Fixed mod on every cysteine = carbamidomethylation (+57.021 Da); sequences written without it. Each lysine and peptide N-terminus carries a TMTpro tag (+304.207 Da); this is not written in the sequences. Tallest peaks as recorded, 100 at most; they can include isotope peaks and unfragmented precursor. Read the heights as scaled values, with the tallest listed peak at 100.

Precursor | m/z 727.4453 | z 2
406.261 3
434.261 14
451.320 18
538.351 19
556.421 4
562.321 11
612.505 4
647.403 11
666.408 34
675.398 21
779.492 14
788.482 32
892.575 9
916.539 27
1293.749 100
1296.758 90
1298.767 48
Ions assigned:
a1: 406.261
b1: 434.261
y1: 451.320
y2: 538.351
a3: 647.403
y3: 666.408
b3: 675.398
y4: 779.492
b4: 788.482
y5: 892.575
b5: 916.539
Peptide candidates: {"EQLIQSK": "99%"}
Mods: only the fixed ones
Elemental formula: C52[13C]14H114N12[15N]4O19
Bond coverage: 6 of 6
Source protein: Microtubule-actin cross-linking factor 1, isoforms 1/2/3/4/5 (MACF1, Q9UPN3)
Organism: Homo sapiens
Neutral mass: 1452.876 Da
Order taken from the database: none

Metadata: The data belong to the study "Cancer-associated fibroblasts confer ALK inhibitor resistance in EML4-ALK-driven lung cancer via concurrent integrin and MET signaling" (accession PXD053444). Taxonomy: Homo sapiens. The sample: run type: fraction series; extract: whole proteome (no phospho-enrichment); tmt channels: vehicle (DMSO) or ALK inhibitor (AL1), monoculture or coculture with fibroblasts, 4 replicates each; fraction: 15. The digest was prepared with trypsin. The instrument used was Q Exactive.